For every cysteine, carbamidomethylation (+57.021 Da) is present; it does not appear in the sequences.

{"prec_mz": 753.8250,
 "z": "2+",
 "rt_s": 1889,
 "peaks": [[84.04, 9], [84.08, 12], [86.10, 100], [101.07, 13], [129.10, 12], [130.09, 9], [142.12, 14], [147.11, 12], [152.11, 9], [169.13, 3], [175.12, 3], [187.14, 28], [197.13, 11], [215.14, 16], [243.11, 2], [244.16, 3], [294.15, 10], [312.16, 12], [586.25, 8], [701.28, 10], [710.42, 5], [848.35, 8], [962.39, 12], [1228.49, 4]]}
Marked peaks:
- y_1 +K, 147.11
- y_2 +M(+15.99), 294.15
- y_4 +EY, 586.25
- y_5 +D, 701.28
- y_6 +F, 848.35
- y_7 +N, 962.39
- b_2 +LT, 215.14
- y_1-H2O, 129.10
- y_1-NH3, 130.09
- b_2-H2O, 197.13
- b_3-H2O, 312.16
- a_2, 187.14
- int. QN, 243.11
- E-H2O immonium, 84.04
- K-NH3 immonium, 84.08
- L/I immonium, 86.10
- Q immonium, 101.07
Best match: LTDSQNFDEYM(+15.99)K
How sure: 0.99
Close rivals: none
Modified residues: oxidation on M11
Molecular formula: C64H95N15O25S
Theoretical neutral mass: 1505.6344 Da
Precursor error: +0.7 ppm
Protein match: Fatty acid-binding protein, brain (Fabp7, P51880)
Organism: Mus musculus
Stretches of unproven order: L1-T2, D3-Q5, E9-Y10

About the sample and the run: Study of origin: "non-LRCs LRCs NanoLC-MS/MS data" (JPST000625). Derived from Mus musculus. Recorded for this sample: material: neural progenitor cells (CD133+CD24–), lateral ganglionic eminence; genotype: Tet-on H2B-GFP transgenic; treatment: doxycycline pulse at E9.5; time: embryonic day 17.5. Digestion of the proteins employed trypsin. Spectra from Q Exactive.